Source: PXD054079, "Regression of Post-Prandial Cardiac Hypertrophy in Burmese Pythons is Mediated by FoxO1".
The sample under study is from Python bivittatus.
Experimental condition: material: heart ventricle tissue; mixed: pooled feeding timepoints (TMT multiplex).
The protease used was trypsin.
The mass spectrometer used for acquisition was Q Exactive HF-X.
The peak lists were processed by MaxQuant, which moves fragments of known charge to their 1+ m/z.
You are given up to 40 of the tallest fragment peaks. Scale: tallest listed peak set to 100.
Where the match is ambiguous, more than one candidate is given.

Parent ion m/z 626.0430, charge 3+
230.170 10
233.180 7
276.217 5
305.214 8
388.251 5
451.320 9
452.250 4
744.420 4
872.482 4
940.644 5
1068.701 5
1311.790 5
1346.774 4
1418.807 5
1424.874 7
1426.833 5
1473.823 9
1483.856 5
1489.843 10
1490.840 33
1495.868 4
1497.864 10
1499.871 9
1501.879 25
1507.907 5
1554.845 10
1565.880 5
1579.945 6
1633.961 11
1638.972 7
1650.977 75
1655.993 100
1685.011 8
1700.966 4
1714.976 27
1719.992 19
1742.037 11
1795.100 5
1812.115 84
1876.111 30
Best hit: [+304.2071]-M[+15.9949]LNEQGK[+304.2071]K[+304.2071]
Match probability: 0.90
Mods: a TMTpro tag on the N-terminus, oxidation on M1, a TMTpro tag on K7 and a TMTpro tag on K8
Chemical formula: C63[13C]21H145N15[15N]6O23S
Precursor mass error: +0.1 ppm
Matched intensity: 13%
Bonds covered: 5 of 7
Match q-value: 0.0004
Source protein: NAD(P) transhydrogenase, mitochondrial (LOC103052898, A0A9F2NHG5)
Residues: 946-953
Matched peaks:
305.214	intact tag
451.320	y1
452.250	b1
744.420	b4-CH4SO
872.482	b5-CH4SO
940.644	y3
1068.701	y4
1311.790	y6
1424.874	y7
1876.111	prec